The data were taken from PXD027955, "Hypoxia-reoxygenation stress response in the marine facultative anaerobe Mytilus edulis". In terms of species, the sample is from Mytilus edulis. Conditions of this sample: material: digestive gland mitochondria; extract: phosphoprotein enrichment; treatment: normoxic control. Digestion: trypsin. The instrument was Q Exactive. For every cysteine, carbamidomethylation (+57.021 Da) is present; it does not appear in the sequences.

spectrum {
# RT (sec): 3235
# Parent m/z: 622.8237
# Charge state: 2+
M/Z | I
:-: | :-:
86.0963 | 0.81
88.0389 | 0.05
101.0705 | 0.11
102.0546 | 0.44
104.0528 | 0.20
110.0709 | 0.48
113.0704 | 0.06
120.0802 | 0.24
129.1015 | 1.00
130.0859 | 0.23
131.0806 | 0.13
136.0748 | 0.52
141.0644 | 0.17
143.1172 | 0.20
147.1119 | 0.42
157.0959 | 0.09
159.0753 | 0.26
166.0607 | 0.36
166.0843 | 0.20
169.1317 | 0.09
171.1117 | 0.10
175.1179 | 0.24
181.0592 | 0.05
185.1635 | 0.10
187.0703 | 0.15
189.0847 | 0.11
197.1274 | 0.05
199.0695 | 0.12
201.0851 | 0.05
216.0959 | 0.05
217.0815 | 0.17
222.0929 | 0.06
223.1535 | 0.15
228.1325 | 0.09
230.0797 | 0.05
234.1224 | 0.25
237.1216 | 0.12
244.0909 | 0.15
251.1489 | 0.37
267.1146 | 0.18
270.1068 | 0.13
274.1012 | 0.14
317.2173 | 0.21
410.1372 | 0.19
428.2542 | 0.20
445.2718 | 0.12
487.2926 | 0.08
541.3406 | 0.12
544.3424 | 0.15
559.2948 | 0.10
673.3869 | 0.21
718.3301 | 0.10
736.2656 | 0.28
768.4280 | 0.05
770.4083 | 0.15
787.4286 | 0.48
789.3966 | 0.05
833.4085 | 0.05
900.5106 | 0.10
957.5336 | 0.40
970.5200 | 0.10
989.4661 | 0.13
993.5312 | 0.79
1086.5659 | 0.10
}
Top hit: ASEGLNEVQGIK (very likely, 90%)
Calculated monoisotopic mass: 1243.6408 Da
Precursor mass error: -6.4 ppm
Explained intensity: 45%
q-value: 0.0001
Protein: GGT1_5 (MEDL_13831, A0A8S3R1V5)
Protein positions: 282-293
Species: Mytilus edulis
Residues the ladder does not order: A1-S2, G10-I11
Ions assigned: 147.1119 -> y1; 317.2173 -> y3; 445.2718 -> y4; 544.3424 -> y5; 673.3869 -> y6; 787.4286 -> y7; 900.5106 -> y8; 957.5336 -> y9; 1086.5659 -> y10; 159.0753 -> b2; 129.1015 -> y1-H2O; 130.0859 -> y1-NH3; 428.2542 -> y4-NH3; 770.4083 -> y7-NH3; 141.0644 -> b2-H2O; 270.1068 -> b3-H2O; 131.0806 -> a2; 274.1012 -> SEG internal; 86.0963 -> imm L/I; 101.0705 -> imm Q; 102.0546 -> imm E